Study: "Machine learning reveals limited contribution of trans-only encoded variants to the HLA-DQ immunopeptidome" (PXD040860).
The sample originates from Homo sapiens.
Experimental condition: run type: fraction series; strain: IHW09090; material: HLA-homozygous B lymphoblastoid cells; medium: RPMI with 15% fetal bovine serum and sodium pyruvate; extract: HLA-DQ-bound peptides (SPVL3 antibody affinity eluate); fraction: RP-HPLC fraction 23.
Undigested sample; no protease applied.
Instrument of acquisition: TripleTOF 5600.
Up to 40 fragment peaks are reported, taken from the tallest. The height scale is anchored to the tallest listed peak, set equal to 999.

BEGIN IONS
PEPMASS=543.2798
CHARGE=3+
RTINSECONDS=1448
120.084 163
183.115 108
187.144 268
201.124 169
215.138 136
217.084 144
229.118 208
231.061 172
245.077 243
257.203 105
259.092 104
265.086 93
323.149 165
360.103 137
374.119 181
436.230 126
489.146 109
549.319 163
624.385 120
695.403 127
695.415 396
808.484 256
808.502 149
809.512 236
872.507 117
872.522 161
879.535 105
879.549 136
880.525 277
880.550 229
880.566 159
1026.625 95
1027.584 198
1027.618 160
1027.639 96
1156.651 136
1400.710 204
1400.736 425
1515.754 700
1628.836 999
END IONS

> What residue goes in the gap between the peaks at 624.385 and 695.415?
The gap is 71.030, which matches alanine (A), residue mass 71.037.

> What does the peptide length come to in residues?
14 residues long.

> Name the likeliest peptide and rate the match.
LDDEEFALANHLIK, probability 0.99

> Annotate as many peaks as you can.
187.144: y3^2 | 624.385: y5 | 695.415: y6 | 808.502: y7 | 879.535: y8 | 1026.625: y9 | 229.118: b2 | 201.124: a2

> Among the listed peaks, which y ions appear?
y3, y5, y6, y7, y8 and y9.

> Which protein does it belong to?
EH domain-containing protein 1 (EHD1, Q9H4M9), residues 496 to 509.

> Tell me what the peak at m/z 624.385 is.
Peak at m/z 624.385, assigned y5: the last 5 residues (NHLIK), charge 1+.

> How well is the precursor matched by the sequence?
Since the calculated m/z is 543.2824, the error works out to -4.8 ppm.